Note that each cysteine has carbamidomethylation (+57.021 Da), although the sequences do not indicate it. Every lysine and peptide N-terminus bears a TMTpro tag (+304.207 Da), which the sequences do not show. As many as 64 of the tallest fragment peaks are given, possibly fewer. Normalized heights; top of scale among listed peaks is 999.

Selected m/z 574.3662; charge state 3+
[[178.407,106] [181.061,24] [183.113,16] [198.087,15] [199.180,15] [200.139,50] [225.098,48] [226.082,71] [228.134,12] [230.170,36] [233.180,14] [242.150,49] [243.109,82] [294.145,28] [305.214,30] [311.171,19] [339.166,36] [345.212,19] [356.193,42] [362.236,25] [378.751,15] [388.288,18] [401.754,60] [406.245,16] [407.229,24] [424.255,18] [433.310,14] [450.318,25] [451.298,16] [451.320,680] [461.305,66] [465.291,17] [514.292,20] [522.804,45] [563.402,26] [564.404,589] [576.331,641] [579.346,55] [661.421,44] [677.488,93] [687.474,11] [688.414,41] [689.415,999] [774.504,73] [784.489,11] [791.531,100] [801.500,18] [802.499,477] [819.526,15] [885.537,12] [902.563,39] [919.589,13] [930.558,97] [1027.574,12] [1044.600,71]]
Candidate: GVDLLQNLIK, confident
Modifications: only the fixed ones
Precursor mass error: +1.4 ppm
Matched intensity: 83%
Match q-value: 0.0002
Annotated peaks: 200.14 (internal NL-CO); 228.13 (internal NL); 242.15 (internal LQ); 243.11 (internal QN); 305.21 (cleaved tag); 356.19 (internal LQN); 362.24 (b1); 433.31 (a2); 451.32 (y1); 461.31 (b2); 564.40 (y2); 576.33 (b3); 661.42 (a4); 677.49 (y3); 689.42 (b4); 774.50 (y4-NH3); 784.49 (b5-H2O); 791.53 (y4); 802.50 (b5); 902.56 (y5-NH3); 919.59 (y5); 930.56 (b6); 1027.57 (b7-NH3); 1044.60 (b7)

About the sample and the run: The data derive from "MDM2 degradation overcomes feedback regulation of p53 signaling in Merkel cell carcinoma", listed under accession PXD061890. Species: Homo sapiens. The protease here was trypsin. MS/MS on Orbitrap Fusion Lumos, fragmentation by HCD.